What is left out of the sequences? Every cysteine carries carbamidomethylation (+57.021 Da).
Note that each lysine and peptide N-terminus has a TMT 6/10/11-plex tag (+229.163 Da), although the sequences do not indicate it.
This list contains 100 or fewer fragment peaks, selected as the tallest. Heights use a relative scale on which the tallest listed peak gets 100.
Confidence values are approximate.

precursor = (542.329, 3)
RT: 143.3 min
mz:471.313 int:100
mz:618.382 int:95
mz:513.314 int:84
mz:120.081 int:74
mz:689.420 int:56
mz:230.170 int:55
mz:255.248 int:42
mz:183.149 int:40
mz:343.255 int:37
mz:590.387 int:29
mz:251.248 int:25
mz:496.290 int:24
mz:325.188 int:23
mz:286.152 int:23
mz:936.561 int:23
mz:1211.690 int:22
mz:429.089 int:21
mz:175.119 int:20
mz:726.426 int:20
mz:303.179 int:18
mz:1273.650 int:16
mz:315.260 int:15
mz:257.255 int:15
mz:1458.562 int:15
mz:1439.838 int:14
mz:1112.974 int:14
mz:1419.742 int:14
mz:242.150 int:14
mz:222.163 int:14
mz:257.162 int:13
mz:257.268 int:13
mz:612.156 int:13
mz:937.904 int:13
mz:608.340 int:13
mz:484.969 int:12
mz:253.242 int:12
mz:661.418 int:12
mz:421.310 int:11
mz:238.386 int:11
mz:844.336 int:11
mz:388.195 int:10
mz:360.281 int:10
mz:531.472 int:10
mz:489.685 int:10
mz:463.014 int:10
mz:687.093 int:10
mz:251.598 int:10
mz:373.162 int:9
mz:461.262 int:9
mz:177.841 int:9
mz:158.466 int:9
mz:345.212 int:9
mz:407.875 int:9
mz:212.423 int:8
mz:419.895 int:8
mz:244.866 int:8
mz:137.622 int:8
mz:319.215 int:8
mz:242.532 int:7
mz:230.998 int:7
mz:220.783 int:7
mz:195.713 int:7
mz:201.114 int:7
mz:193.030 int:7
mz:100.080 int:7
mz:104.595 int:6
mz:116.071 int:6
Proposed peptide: IQFAPLNVPLQR
How sure: confident, 99%
Modifications: only the fixed ones; Calculated monoisotopic mass: 1623.9664 Da; Cleavages seen: 8 of 11; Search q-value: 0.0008; Species: Cyprinodon variegatus
Marked peaks:
- y1, 175.119
- y2, 303.179
- y4, 513.314
- y4^2, 257.162
- y6, 726.426
- y8, 936.561
- b1, 343.255
- b2, 471.313
- b3, 618.382
- b4, 689.420
- y2-NH3, 286.152
- y4-NH3, 496.290
- a1, 315.260
- a3, 590.387
- internal-LQ, 242.150
- internal-PLN, 325.188
- imm. F, 120.081
- whole tag, 230.170

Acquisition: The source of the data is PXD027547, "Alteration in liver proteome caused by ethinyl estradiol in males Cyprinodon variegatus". In terms of species, the sample is from Cyprinodon variegatus. Sample details: run type: fraction series; material: liver; sex: male; TMT mix: 5 ethinyl estradiol 100 ng/L pools and 5 solvent control (DMSO) pools; time: 7 days exposure. The enzyme used for digestion was trypsin. The instrument in this experiment was LTQ Orbitrap Elite.